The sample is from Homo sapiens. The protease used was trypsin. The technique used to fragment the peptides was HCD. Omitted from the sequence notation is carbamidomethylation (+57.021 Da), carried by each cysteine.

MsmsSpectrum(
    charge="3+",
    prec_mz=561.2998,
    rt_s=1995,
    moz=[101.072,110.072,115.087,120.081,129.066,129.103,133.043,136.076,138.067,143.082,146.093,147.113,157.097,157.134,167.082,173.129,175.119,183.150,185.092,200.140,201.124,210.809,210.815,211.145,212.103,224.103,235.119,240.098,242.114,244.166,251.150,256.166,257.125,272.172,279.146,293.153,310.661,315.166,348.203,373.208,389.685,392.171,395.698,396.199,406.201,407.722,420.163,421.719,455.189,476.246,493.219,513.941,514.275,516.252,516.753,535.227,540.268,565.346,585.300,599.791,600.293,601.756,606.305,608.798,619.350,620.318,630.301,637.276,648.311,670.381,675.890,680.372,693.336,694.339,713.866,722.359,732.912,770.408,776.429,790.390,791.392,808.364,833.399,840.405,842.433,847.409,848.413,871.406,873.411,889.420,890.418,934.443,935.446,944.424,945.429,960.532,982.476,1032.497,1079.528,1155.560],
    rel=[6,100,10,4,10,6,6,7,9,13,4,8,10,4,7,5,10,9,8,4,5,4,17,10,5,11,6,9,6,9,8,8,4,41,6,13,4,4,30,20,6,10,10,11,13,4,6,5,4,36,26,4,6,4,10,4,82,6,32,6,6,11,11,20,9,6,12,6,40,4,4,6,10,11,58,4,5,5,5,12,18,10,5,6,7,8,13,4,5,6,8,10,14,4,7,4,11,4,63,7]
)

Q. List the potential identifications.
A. AAIPLHPPYHPSEPR
Est. probability: 0.99
Competing matches: none

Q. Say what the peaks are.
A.
- 110.072: imm H
- 115.087: a2
- 136.076: imm Y
- 143.082: b2
- 157.097: int PS-CO
- 167.082: int PS-H2O
- 175.119: y1
- 183.150: int IP-CO
- 185.092: int PS
- 211.145: int IP
- 235.119: int HP
- 251.150: int LH
- 256.166: b3
- 272.172: y2
- 293.153: y5²⁺
- 348.203: int PLH
- 476.246: y12³⁺
- 513.941: y13³⁺
- 514.275: y13³⁺ iso1
- 540.268: y9²⁺
- 585.300: y5
- 599.791: y10-H2O²⁺
- 600.293: y10-H2O²⁺ iso1
- 608.798: y10²⁺
- 713.866: y12²⁺
- 722.359: y6
- 770.408: y13²⁺
- 960.532: b9
- 982.476: y8
- 1079.528: y9
Probably co-isolated: EGHGGPLPSGPSLTGCR (3+, m/z 560.27): y3 392.171, y4 493.219, b6 535.227, y5 606.305, b7 648.311, y6 693.336, y7 790.390, y8 847.409, b10 889.420, y9 934.443